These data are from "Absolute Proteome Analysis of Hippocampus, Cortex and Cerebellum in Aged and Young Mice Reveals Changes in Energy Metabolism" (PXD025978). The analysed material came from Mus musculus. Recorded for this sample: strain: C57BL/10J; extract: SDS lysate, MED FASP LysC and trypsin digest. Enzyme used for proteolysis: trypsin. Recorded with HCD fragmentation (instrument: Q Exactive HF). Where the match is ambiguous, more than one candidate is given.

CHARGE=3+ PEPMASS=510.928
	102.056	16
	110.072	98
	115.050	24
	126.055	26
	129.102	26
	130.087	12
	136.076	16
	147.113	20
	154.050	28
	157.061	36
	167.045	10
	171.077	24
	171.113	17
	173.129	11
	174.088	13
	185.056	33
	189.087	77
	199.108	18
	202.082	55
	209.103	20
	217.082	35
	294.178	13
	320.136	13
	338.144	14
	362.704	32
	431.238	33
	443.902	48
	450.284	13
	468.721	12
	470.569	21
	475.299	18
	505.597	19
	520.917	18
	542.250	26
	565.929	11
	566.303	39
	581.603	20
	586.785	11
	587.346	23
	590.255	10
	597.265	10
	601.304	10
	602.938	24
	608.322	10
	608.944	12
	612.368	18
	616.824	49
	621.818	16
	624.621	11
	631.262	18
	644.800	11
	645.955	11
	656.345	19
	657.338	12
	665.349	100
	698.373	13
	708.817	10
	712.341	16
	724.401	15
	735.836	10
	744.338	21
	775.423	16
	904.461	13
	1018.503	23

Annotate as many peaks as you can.
y1 (147.11); y4 (475.30); y6 (775.42); y7 (904.46); y8 (1018.50); y9++ (566.30); y10++ (616.82); y11++ (665.35); y11+++ (443.90); b2 (202.08); y1-H2O (129.10); y1-NH3 (130.09); y11-H2O++ (656.35); b2-NH3 (185.06); a2 (174.09); immonium E (102.06); immonium H (110.07); immonium Y (136.08)

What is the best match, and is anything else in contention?
* SNPTLNEYHTRAK [99%]